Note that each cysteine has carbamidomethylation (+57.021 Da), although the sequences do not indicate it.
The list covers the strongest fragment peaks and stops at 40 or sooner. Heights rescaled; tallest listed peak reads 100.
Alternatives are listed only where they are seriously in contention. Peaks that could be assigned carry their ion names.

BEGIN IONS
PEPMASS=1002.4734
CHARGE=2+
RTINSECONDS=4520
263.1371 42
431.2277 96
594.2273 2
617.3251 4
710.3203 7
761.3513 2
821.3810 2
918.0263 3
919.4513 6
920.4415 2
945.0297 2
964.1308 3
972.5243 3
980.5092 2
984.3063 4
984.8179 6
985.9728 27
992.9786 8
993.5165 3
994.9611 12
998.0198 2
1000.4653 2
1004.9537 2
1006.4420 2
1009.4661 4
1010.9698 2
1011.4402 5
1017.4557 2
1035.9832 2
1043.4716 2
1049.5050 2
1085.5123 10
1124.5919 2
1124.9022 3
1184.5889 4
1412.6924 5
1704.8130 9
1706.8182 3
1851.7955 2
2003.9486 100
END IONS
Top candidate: no confident match

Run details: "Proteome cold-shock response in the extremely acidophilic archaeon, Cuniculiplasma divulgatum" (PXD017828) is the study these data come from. The biological material was derived from Cuniculiplasma divulgatum. Cells bead-beaten in ammonium bicarbonate with protease inhibitors; RapiGest denaturation, DTT/iodoacetamide, overnight trypsin digestion; glycophosphorylase B standard spiked; nanoACQUITY UPLC with SYNAPT G2-Si label-free quantification. Conditions of this sample: strain: S5 (JCM 30642T); material: cells; medium: modified DSMZ medium 88. The proteins had been digested by trypsin.